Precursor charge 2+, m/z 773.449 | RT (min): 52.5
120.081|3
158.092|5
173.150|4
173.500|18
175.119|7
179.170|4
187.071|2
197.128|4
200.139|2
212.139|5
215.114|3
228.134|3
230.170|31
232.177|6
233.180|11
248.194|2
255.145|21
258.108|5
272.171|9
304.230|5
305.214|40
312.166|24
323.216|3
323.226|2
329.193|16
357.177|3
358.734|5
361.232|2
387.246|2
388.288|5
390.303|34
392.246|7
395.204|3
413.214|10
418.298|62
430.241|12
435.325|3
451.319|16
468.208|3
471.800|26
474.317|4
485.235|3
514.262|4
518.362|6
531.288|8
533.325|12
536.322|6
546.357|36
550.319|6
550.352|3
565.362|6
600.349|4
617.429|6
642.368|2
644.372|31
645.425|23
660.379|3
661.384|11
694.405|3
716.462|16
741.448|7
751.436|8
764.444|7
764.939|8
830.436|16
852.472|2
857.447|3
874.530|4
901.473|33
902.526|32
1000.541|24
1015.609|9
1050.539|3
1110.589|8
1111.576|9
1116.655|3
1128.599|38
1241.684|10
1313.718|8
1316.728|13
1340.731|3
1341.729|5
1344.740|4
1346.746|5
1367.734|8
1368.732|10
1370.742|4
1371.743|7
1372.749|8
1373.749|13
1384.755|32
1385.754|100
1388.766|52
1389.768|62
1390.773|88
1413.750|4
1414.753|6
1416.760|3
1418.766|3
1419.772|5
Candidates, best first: {"[+304.2071]-LQVAGEITTGPR": 0.99}
PTMs: a TMTpro tag on the N-terminus
Elemental formula: C61[13C]7H117N17[15N]2O21
Calculated mass: 1544.8847 Da
Intensity explained: 45%
Bonds covered: 10 of 11
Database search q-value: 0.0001
Measured neutral mass: 1544.883 Da
Residues whose order the peaks leave open: G5-E6
Annotation: 158.09 [y1-NH3]; 175.12 [y1]; 187.07 [internal GE]; 200.14 [internal QV-CO]; 228.13 [internal QV]; 255.15 [y2-NH3]; 258.11 [internal AGE]; 272.17 [y2]; 305.21 [intact tag]; 312.17 [y3-NH3]; 329.19 [y3]; 357.18 [internal VAGE]; 390.30 [a1]; 413.21 [y4-NH3]; 418.30 [b1]; 430.24 [y4]; 514.26 [y5-NH3]; 518.36 [a2]; 531.29 [y5]; 546.36 [b2]; 617.43 [a3]; 644.37 [y6]; 645.43 [b3]; 716.46 [b4]; 764.44 [precursor-H2O++]; 764.94 [precursor-NH3++]; 830.44 [y8]; 874.53 [a6]; 901.47 [y9]; 902.53 [b6]; 1000.54 [y10]; 1015.61 [b7]; 1110.59 [y11-H2O]; 1111.58 [y11-NH3]; 1116.66 [b8]; 1128.60 [y11]

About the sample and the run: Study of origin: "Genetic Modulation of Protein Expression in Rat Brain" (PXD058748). Taxonomy: Rattus norvegicus. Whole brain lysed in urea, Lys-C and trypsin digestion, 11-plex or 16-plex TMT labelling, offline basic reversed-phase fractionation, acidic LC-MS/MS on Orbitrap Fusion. Conditions of this sample: material: whole brain. Peptides were generated by digestion with trypsin. The peptide ions were fragmented by HCD; the mass spectrometer was Orbitrap Fusion.